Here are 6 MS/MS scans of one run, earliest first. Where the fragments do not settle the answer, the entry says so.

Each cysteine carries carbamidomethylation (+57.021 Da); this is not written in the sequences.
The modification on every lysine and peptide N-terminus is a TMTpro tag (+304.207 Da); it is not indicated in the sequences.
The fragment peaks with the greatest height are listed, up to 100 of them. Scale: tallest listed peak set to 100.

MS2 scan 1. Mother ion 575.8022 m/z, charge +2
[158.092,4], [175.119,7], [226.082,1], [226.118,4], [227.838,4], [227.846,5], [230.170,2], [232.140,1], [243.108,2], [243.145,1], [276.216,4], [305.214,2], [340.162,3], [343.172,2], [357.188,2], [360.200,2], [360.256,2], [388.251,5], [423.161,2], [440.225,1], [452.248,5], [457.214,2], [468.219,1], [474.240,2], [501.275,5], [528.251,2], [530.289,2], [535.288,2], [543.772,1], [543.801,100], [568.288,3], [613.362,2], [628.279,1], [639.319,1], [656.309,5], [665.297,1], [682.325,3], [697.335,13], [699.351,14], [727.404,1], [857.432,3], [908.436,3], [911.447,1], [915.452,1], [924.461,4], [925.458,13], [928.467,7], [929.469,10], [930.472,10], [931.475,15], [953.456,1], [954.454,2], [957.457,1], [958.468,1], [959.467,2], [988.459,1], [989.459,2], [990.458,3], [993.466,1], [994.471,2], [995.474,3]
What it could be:
- M(+15.99)PQNQGR (confidence 90%)
Bond coverage: 5 of 6
Order not shown by the fragments: P2-Q3
Interpreted peaks: y1-NH3 = 158.09 | y1 = 175.12 | y2 = 232.14 | cleaved tag = 305.21 | y3-NH3 = 343.17 | y3 = 360.20 | b1 = 452.25 | y4-NH3 = 457.21 | y4 = 474.24 | p-CH4SO²⁺ = 543.80 | b3-CH4SO = 613.36 | y6-NH3 = 682.33 | y6 = 699.35 | b4-CH4SO = 727.40 | b6-H2O = 958.47

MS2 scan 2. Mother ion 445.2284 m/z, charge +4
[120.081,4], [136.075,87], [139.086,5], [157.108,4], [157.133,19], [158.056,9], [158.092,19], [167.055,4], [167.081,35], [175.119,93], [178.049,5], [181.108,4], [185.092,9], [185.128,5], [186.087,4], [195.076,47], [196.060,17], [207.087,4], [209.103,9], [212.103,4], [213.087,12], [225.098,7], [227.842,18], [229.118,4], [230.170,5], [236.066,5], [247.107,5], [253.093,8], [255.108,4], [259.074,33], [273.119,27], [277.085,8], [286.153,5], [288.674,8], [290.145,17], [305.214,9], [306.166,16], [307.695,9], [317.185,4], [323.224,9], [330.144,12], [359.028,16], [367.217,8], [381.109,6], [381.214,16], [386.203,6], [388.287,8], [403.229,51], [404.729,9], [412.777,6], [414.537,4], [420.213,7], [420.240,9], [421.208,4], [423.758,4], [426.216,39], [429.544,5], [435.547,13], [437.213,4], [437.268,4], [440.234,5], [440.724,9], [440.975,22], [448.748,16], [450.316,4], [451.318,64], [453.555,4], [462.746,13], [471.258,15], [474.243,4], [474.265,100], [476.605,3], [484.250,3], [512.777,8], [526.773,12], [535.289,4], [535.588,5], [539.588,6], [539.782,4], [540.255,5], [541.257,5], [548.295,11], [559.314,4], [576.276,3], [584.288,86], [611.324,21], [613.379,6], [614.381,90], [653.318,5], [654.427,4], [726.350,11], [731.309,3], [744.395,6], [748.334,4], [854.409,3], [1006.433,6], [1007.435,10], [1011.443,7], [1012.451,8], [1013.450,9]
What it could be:
- DRGQYQDHAIDR (confidence 99%)
Bond coverage: 11 of 11
Order not shown by the fragments: none
Interpreted peaks: Y immonium = 136.08 | y1-H2O = 157.11 | internal AI-CO = 157.13 | y1-NH3 = 158.09 | y1 = 175.12 | internal HA-CO = 181.11 | internal AI = 185.13 | internal GQ = 186.09 | internal HA = 209.10 | internal DH-CO = 225.10 | internal ID = 229.12 | internal DH = 253.09 | y2-NH3 = 273.12 | b2²⁺ = 288.67 | y2 = 290.15 | cleaved tag = 305.21 | y5²⁺ = 306.17 | b3²⁺ = 317.19 | b4²⁺ = 381.21 | y3-NH3 = 386.20 | y3 = 403.23 | b1 = 420.24 | b8³⁺ = 435.55 | internal DHAI = 437.21 | p-H2O⁴⁺ = 440.72 | p-NH3⁴⁺ = 440.98 | y11³⁺ = 453.56 | b5²⁺ = 462.75 | y4 = 474.27 | b6²⁺ = 526.77 | b2-NH3 = 559.31 | b7²⁺ = 584.29 | y5 = 611.32 | y6 = 726.35 | b4-NH3 = 744.40 | y7 = 854.41

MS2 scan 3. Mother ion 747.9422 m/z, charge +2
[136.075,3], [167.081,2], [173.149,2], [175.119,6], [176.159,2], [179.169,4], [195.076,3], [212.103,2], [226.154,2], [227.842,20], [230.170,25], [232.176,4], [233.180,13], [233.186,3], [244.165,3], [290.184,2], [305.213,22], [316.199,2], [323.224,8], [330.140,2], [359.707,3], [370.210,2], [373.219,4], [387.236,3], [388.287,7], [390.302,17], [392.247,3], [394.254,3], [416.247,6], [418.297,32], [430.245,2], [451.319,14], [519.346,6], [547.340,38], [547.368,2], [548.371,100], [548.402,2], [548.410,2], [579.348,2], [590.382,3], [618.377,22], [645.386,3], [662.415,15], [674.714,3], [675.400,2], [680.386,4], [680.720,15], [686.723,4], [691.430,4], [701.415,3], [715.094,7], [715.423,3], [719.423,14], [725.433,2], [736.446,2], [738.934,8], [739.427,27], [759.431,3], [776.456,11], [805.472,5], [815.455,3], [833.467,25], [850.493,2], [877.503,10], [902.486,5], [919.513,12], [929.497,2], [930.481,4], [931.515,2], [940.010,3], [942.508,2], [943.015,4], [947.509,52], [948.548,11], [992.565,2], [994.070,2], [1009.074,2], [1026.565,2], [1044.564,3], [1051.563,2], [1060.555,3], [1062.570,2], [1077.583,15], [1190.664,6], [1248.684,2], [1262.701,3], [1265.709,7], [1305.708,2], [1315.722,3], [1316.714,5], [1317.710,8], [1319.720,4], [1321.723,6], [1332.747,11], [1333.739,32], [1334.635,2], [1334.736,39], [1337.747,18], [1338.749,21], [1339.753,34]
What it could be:
- LEATNNPK (confidence 99%)
Bond coverage: 7 of 7
Order not shown by the fragments: none
Interpreted peaks: internal NP = 212.10 | cleaved tag = 305.21 | internal TNN = 330.14 | a1 = 390.30 | b1 = 418.30 | y1 = 451.32 | a2 = 519.35 | b2 = 547.34 | y2 = 548.37 | a3 = 590.38 | b3 = 618.38 | y3-NH3 = 645.39 | y3 = 662.42 | a4 = 691.43 | b4-H2O = 701.42 | b4 = 719.42 | p-H2O²⁺ = 738.93 | p-NH3²⁺ = 739.43 | y4-NH3 = 759.43 | y4 = 776.46 | a5 = 805.47 | b5-H2O = 815.46 | b5 = 833.47 | y5 = 877.50 | a6 = 919.51 | b6-H2O = 929.50 | b6-NH3 = 930.48 | y6-NH3 = 931.52 | b6 = 947.51 | y6 = 948.55 | b7 = 1044.56 | y7-NH3 = 1060.56 | y7 = 1077.58

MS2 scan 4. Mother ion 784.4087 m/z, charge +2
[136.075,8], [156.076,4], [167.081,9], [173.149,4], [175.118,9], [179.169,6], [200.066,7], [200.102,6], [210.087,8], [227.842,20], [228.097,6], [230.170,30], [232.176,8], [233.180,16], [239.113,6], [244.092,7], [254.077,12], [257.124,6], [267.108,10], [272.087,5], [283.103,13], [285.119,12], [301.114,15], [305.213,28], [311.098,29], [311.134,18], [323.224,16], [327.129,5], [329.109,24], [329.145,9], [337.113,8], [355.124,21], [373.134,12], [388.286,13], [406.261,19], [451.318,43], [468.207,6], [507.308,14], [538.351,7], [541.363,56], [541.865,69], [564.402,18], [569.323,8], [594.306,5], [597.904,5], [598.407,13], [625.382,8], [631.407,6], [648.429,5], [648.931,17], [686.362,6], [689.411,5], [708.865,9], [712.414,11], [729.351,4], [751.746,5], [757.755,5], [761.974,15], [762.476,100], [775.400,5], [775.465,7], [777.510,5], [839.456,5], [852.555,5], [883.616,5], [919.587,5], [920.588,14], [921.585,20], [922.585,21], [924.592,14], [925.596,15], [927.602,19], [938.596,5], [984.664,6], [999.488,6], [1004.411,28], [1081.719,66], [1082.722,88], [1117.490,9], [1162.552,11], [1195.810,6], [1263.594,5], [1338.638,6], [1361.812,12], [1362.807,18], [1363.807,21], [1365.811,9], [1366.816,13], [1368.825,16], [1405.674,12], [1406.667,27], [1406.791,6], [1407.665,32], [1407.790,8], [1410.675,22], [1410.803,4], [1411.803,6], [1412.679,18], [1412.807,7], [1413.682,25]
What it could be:
- TYCCDLK (confidence 90%)
Bond coverage: 5 of 6
Order not shown by the fragments: C4-D5
Interpreted peaks: Y immonium = 136.08 | cleaved tag = 305.21 | b1 = 406.26 | y1 = 451.32 | y2 = 564.40 | b2 = 569.32 | b3 = 729.35 | p-H2O²⁺ = 775.40 | y4 = 839.46 | y5 = 999.49 | b5 = 1004.41 | b6 = 1117.49 | y6 = 1162.55

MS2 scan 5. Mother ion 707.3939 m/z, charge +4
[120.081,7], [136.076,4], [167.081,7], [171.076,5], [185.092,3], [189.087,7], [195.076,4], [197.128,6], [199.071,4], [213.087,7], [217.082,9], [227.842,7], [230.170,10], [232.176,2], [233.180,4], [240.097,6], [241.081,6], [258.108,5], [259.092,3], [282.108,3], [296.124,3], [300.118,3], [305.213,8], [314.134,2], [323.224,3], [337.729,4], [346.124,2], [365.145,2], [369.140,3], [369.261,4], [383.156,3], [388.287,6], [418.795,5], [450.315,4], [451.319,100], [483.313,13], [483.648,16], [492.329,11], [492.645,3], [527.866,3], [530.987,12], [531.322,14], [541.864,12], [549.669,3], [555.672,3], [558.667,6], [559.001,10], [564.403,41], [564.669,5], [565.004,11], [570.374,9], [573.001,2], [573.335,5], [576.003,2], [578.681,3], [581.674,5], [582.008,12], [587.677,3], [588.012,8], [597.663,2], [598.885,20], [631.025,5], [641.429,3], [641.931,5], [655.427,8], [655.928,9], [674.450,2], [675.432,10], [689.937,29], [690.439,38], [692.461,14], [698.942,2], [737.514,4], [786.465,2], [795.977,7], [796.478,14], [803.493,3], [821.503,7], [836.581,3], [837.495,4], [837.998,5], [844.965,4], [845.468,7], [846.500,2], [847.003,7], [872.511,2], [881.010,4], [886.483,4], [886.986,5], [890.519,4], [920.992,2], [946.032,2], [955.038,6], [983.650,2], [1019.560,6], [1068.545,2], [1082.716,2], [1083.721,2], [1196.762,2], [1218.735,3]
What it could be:
- KVFVGGLS(+79.97)PDTSEEQIK (confidence 99%)
Bond coverage: 12 of 16
Order not shown by the fragments: S8-D10, T11-E13
Interpreted peaks: F immonium = 120.08 | internal TS-H2O = 171.08 | internal PD-CO = 185.09 | internal TS = 189.09 | internal DT-H2O = 199.07 | internal PD = 213.09 | internal DT = 217.08 | internal EQ-H2O = 240.10 | internal EE-H2O = 241.08 | internal EQ = 258.11 | internal EE = 259.09 | internal PDT-H2O = 296.12 | cleaved tag = 305.21 | internal PDT = 314.13 | internal SEE = 346.12 | b1²⁺ = 369.26 | b2²⁺ = 418.80 | y1 = 451.32 | b3²⁺ = 492.33 | b4²⁺ = 541.86 | y2 = 564.40 | b5²⁺ = 570.37 | b6²⁺ = 598.89 | b7²⁺ = 655.43 | b7²⁺ isotope = 655.93 | y3-H2O = 674.45 | y3-NH3 = 675.43 | b8-H3PO4²⁺ = 689.94 | b8-H3PO4²⁺ isotope = 690.44 | y3 = 692.46 | b1 = 737.51 | b10-H3PO4²⁺ = 795.98 | y4-H2O = 803.49 | y4 = 821.50 | b2 = 836.58 | b10²⁺ = 844.97 | b10²⁺ isotope = 845.47 | b11-H3PO4²⁺ = 846.50 | b11-H2O²⁺ = 886.48 | b11-H2O²⁺ isotope = 886.99 | b3 = 983.65 | y6-H2O = 1019.56 | b4 = 1082.72 | b4 isotope = 1083.72 | b6 = 1196.76

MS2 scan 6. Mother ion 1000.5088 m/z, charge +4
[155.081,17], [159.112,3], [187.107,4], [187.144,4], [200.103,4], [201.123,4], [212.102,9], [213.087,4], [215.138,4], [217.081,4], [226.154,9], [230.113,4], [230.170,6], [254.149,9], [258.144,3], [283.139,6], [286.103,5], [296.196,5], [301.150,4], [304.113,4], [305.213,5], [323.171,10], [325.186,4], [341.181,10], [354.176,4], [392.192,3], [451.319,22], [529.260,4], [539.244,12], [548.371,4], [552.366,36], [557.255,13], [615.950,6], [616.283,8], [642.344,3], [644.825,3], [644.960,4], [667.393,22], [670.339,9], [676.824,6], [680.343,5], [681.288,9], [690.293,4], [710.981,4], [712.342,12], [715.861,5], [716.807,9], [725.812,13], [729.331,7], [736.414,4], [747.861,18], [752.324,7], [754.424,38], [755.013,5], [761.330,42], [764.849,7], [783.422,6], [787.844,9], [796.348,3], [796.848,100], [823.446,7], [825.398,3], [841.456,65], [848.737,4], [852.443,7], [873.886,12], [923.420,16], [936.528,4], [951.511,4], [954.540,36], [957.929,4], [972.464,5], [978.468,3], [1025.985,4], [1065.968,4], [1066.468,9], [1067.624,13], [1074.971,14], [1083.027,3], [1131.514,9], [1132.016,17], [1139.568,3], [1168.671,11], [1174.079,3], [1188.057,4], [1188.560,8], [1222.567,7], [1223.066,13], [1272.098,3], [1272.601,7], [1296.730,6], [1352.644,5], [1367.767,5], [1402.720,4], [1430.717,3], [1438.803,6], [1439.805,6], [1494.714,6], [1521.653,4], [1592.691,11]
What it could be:
- ERSM(+15.99)S(+79.97)ETGTAAAPGVSSELLSVAAQTLLSSDTK (confidence 40%)
- ERSM(+15.99)SET(+79.97)GTAAAPGVSSELLSVAAQTLLSSDTK (confidence 25%)
- ERS(+79.97)M(+15.99)SETGTAAAPGVSSELLSVAAQTLLSSDTK (confidence 15%)
- ERSM(+15.99)SETGT(+79.97)AAAPGVSSELLSVAAQTLLSSDTK (confidence 15%)
The site of the modification is ambiguous.
Interpreted peaks for the first candidate: internal PG = 155.08 | internal VS-CO = 159.11 | internal VS = 187.11 | internal TL-CO = 187.14 | internal AQ = 200.10 | internal LS = 201.12 | internal QT-H2O = 212.10 | internal TL = 215.14 | internal SE = 217.08 | internal QT = 230.11 | internal PGV = 254.15 | internal SVA = 258.14 | internal AQT-H2O = 283.14 | internal SSE-H2O = 286.10 | internal AQT = 301.15 | internal SSE = 304.11 | cleaved tag = 305.21 | internal APGV = 325.19 | internal PGVS = 341.18 | y1 = 451.32 | y2 = 552.37 | internal PGVSSE = 557.26 | y3 = 667.39 | b10-H3PO4²⁺ = 676.82 | b9-H2O²⁺ = 681.29 | b9²⁺ = 690.29 | b11-H3PO4²⁺ = 712.34 | b10-H2O²⁺ = 716.81 | b10²⁺ = 725.81 | y4-H2O = 736.41 | b12-H3PO4²⁺ = 747.86 | b11-H2O²⁺ = 752.32 | y4 = 754.42 | b11²⁺ = 761.33 | b12-H2O²⁺ = 787.84 | b12²⁺ = 796.85 | y5-H2O = 823.45 | y5 = 841.46 | b14²⁺ = 873.89 | b15²⁺ = 923.42 | y6-H2O = 936.53 | y6 = 954.54 | b16-H2O²⁺ = 957.93 | b18-H3PO4²⁺ = 1025.99 | b18-H2O²⁺ = 1065.97 | b18-NH3²⁺ = 1066.47 | y7 = 1067.62 | b18²⁺ = 1074.97 | b19²⁺ = 1131.51 | b19²⁺ isotope = 1132.02 | y8 = 1168.67 | b20²⁺ = 1188.06 | b20²⁺ isotope = 1188.56 | b21-H2O²⁺ = 1222.57 | b21-NH3²⁺ = 1223.07 | b22-H2O²⁺ = 1272.10 | b22-NH3²⁺ = 1272.60 | y9 = 1296.73 | b10-H3PO4 = 1352.64 | y10 = 1367.77 | y11 = 1438.80 | y11 isotope = 1439.81 | b12-H3PO4 = 1494.71 | b11 = 1521.65 | b12 = 1592.69

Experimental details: Derived from Homo sapiens. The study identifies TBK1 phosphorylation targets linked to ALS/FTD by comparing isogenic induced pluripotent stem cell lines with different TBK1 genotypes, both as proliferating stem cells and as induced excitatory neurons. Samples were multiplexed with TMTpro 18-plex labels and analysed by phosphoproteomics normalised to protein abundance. Experimental condition: method: TMTpro 18-plex, Orbitrap HCD MS2. The proteins were cleaved with trypsin. The experiment used HCD for fragmentation.